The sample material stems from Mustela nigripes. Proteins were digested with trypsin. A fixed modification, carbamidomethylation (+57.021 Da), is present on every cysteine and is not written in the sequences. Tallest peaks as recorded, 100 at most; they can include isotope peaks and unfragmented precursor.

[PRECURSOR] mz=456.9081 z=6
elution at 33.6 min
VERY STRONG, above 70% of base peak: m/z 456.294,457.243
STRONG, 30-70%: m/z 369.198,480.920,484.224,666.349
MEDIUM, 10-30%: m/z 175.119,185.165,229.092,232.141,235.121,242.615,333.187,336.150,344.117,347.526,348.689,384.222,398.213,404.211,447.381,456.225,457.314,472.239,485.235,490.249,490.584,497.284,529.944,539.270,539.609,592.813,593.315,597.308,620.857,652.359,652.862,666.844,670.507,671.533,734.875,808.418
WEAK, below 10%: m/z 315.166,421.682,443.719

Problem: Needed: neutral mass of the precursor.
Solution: The value is 2735.405 Da, the product of (m/z − 1.00728) and 6.

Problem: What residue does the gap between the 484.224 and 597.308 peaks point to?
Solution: gap=113.084; residue=leucine or isoleucine (L/I); residue mass=113.084

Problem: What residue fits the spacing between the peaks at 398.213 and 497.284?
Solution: A difference of 99.071 is observed; it matches valine (V), residue mass 99.068.

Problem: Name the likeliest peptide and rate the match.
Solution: SRPGVPHPDIQFHFLPSQVIDHGR, very strong

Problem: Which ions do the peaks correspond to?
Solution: 369.198: y3, 666.349: b12++, 484.224: y4, 490.584: b13+++ 13C, 592.813: b11++, 666.844: b12++ 13C, 490.249: b13+++, 175.119: y1, 497.284: b5, 539.609: b14+++ 13C, 539.270: b14+++, 593.315: b11++ 13C, 232.141: y2, 597.308: y5, 404.211: y7-NH3++, 348.689: y6++, 398.213: b4, 242.615: y4++, 808.418: b14++, 734.875: b13++, 472.239: b9++, 315.166: b9+++

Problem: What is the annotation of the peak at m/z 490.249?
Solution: Peak at m/z 490.249, assigned b13+++: the first 13 residues (SRPGVPHPDIQFH), charge 3+.

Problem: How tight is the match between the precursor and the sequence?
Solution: We calculate m/z 456.9080, so the error is +0.2 ppm.